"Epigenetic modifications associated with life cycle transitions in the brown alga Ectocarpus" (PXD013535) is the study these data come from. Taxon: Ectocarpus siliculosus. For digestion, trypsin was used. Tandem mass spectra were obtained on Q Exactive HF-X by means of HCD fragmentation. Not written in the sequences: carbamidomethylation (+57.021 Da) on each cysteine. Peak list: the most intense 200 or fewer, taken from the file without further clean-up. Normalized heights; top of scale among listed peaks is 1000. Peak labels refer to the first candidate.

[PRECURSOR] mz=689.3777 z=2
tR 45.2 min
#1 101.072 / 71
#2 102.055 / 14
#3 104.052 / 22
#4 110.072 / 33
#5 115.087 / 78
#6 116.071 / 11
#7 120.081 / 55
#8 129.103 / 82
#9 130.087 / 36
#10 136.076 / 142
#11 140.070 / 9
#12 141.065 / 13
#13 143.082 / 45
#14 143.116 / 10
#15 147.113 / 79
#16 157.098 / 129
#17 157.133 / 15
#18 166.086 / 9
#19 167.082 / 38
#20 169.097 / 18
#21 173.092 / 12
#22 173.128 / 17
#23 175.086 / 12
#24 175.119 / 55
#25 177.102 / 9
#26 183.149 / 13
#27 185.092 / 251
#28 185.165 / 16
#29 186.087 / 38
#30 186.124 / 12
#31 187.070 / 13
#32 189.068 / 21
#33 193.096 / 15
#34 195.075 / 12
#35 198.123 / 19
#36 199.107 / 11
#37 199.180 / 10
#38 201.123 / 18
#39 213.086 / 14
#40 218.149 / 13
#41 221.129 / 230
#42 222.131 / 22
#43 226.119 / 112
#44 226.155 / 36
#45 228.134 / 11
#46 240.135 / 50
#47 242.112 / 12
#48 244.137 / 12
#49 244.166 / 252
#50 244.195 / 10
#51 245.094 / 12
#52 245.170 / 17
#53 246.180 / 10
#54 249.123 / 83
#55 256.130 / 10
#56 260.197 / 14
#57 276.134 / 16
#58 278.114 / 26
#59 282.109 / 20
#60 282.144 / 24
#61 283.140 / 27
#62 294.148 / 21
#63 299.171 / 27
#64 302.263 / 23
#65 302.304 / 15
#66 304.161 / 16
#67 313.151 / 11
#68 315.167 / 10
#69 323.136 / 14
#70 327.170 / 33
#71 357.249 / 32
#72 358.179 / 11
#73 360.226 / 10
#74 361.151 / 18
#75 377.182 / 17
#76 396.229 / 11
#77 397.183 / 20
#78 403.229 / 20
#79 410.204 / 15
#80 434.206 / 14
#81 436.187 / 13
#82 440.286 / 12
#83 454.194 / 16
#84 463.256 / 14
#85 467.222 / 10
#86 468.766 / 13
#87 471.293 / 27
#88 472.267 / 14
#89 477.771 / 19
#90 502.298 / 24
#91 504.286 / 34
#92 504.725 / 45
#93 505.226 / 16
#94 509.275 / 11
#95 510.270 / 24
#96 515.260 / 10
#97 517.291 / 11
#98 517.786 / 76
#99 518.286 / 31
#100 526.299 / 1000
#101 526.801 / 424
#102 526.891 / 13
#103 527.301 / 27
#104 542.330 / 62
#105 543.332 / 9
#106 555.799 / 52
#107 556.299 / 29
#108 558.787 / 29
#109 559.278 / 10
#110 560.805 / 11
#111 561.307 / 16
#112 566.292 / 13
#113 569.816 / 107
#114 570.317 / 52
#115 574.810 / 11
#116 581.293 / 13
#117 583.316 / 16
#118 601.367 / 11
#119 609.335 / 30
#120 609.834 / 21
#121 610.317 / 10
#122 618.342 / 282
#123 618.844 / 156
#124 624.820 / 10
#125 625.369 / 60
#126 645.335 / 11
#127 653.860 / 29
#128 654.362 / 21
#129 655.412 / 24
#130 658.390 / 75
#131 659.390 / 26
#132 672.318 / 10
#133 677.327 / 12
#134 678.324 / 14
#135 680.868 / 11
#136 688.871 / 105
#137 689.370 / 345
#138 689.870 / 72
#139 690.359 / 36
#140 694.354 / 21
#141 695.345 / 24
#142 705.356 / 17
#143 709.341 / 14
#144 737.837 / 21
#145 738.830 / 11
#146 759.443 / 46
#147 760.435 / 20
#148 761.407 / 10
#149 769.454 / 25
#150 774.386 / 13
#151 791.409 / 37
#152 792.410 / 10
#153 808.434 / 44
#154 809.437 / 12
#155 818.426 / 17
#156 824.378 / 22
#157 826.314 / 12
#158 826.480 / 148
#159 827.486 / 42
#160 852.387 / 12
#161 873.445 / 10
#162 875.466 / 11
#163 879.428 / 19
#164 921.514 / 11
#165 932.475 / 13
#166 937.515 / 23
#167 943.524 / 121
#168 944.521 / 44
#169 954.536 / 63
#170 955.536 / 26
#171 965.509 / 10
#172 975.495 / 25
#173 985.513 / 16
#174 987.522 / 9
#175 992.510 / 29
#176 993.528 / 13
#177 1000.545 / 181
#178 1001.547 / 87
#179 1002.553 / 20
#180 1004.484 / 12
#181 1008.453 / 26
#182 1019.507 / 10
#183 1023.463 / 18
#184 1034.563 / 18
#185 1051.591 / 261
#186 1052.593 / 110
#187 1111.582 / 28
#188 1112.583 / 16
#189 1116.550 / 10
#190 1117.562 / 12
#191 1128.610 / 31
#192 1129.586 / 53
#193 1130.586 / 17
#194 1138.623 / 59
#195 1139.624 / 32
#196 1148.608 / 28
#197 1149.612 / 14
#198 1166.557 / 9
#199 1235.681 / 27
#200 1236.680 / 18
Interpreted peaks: 101.072 -> Imm-Q; 115.087 -> a2; 129.103 -> y1-H2O; 130.087 -> y1-NH3; 143.082 -> b2; 147.113 -> y1; 157.098 -> internal-PS-CO; 167.082 -> internal-PS-H2O; 169.097 -> internal-AP; 185.092 -> internal-PS; 186.087 -> internal-QG; 198.123 -> internal-PQ-CO; 226.119 -> internal-PQ; 226.155 -> y2-H2O; 228.134 -> internal-NI; 240.135 -> b3; 244.166 -> y2; 245.170 -> y2 M+1; 256.130 -> internal-APS; 282.144 -> internal-PSP; 283.140 -> internal-PQG; 299.171 -> a4; 313.151 -> internal-SPQ; 327.170 -> b4; 357.249 -> y3; 397.183 -> internal-PQGN; 410.204 -> internal-PSPQ; 467.222 -> internal-PSPQG; 471.293 -> y4; 477.771 -> y9++; 510.270 -> internal-PQGNI; 517.786 -> y10-NH3++; 518.286 -> y10-NH3++ M+1; 526.299 -> y10++; 526.801 -> y10++ M+1; 527.301 -> y10++ M+2; 542.330 -> y5; 543.332 -> y5 M+1; 560.805 -> y11-H2O++; 561.307 -> y11-NH3++; 569.816 -> y11++; 570.317 -> y11++ M+1; 609.335 -> y12-H2O++; 609.834 -> y12-H2O++ M+1; 618.342 -> y12++; 618.844 -> y12++ M+1; 653.860 -> y13++; 654.362 -> y13++ M+1; 655.412 -> y6; 680.868 -> precursor-NH3++; 769.454 -> y7; 818.426 -> b9-H2O; 826.480 -> y8; 827.486 -> y8 M+1; 937.515 -> y9-NH3; 954.536 -> y9; 955.536 -> y9 M+1; 1004.484 -> b11-NH3; 1034.563 -> y10-NH3; 1051.591 -> y10; 1052.593 -> y10 M+1; 1117.562 -> b12-NH3; 1138.623 -> y11; 1139.624 -> y11 M+1; 1235.681 -> y12; 1236.680 -> y12 M+1
ID: AAPSPQGNIANLPK, 99%
Modifications: none
Backbone bonds with an ion: 13 of 13
Protein: Uncharacterized protein (Esi_0012_0107, D8LDI8)
Protein positions: 281-294